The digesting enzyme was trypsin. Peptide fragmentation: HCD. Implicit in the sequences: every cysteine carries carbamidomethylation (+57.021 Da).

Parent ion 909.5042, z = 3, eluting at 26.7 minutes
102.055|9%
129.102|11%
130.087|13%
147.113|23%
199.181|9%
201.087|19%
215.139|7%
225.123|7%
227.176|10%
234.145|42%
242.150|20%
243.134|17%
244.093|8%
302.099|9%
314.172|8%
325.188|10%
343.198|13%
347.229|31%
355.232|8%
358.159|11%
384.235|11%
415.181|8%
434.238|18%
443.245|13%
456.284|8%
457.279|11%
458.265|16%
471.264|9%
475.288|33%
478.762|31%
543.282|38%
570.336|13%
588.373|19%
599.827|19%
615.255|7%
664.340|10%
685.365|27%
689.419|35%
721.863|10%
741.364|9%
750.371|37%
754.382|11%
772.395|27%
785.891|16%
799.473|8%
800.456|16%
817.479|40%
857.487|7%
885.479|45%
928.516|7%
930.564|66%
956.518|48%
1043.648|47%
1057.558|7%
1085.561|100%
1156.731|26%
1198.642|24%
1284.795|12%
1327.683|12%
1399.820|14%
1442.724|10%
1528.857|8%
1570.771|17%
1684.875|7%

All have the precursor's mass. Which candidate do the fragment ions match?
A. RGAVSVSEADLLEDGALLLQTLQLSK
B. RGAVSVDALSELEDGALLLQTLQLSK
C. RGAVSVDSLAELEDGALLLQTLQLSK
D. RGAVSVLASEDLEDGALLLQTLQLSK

C, RGAVSVDSLAELEDGALLLQTLQLSK. Counting the matched b and y ions gives 27 for A, 30 for B, 32 for C and 27 for D.

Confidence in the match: 0.99
Labelled peaks: 1085.56 b11, 930.56 y8, 956.52 b10, 1043.65 y9, 885.48 b9, 234.15 y2, 817.48 y7, 543.28 b11^2, 750.37 b15^2, 689.42 y6, 475.29 y4, 347.23 y3, 478.76 b10^2, 685.37 b7, 772.40 b8, 1156.73 y10, 1198.64 b12, 147.11 y1, 242.15 internal-LQ, 599.83 b12^2, 201.09 internal-AE, 588.37 y5, 434.24 b9-18^2, 1570.77 b16, 243.13 internal-EL, 785.89 b16^2, 800.46 y7-17, 458.27 y4-17, 1399.82 y13, 570.34 b6, 343.20 internal-LQT, 130.09 y1-17, 443.25 b9^2, 1327.68 b13, 1284.80 y12, 457.28 y4-18, 754.38 b8-18, 358.16 internal-LED, 129.10 y1-18, 384.24 b4, 1442.72 b14, 721.86 b14^2, 227.18 internal-LL, 325.19 internal-LQT-18, 741.36 b15-18^2, 302.10 internal-EDG, 102.06 immonium E, 199.18 internal-LL-28, 471.26 b5, 355.23 internal-LLQ, 314.17 internal-LAE, 415.18 internal-LEDG, 799.47 y7-18, 1528.86 y14, 244.09 internal-DGA, 456.28 internal-LLQT, 215.14 internal-TL, 857.49 a9, 225.12 internal-EL-18, 1057.56 a11, 928.52 a10